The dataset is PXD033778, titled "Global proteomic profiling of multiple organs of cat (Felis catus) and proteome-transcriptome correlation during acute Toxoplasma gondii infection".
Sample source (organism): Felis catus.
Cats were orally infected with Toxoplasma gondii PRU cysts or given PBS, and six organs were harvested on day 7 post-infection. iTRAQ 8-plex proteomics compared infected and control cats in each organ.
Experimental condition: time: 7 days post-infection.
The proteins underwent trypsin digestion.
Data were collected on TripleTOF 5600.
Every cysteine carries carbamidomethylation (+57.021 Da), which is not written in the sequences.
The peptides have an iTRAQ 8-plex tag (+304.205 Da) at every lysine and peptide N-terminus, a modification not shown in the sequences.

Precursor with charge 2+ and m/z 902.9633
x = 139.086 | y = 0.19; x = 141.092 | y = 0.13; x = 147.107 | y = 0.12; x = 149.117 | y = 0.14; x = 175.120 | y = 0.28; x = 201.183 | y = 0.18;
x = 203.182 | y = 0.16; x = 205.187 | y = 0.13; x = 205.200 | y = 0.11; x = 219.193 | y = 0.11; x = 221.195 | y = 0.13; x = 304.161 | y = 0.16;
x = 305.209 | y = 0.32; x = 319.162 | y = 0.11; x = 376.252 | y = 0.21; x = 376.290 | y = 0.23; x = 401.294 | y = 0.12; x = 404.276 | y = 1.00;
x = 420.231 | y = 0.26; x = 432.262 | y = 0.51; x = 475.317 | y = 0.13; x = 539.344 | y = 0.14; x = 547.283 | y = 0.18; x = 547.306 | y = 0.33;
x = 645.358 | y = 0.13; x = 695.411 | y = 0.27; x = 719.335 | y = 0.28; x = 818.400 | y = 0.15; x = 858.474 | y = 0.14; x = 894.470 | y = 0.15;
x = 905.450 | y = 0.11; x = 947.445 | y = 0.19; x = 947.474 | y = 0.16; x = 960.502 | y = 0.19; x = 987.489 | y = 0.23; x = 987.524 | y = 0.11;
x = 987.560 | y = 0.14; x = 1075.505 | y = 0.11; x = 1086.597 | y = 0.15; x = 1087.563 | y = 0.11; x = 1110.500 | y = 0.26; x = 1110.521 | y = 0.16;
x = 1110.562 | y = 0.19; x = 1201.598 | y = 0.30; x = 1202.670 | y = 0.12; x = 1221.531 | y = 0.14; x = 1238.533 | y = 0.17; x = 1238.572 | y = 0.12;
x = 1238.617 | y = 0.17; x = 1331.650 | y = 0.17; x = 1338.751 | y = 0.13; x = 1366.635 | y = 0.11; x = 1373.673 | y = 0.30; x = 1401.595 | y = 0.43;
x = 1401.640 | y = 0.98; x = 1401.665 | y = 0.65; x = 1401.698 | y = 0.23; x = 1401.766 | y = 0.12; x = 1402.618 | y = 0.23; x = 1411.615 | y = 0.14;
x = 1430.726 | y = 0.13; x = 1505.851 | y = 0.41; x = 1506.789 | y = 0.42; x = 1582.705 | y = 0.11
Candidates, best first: {"VYQYEVGDDLSGR": 0.99}
Chemical formula: C72[13C]7H121N20[15N]O27 | Calculated mass: 1803.8946 Da | Precursor mass error: +9.7 ppm | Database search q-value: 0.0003 | From protein: Spectrin alpha, non-erythrocytic 1 (SPTAN1, A0ABI8AFI9) | Position in protein: 2245-2257 | Organism: Felis catus | Measured neutral mass: 1803.912 Da | Order not fixed by the main ion series: G7-D8, L10-G12
Fragment ions: 175.120 = y1 | 376.290 = a1 | 404.276 = b1 | 432.262 = y4 | 539.344 = a2 | 547.283 = y5 | 695.411 = b3 | 719.335 = y7 | 818.400 = y8 | 858.474 = b4 | 947.445 = y9 | 987.524 = b5 | 1086.597 = b6 | 1110.500 = y10 | 1221.531 = y11-NH3 | 1238.572 = y11 | 1373.673 = b9 | 1401.640 = y12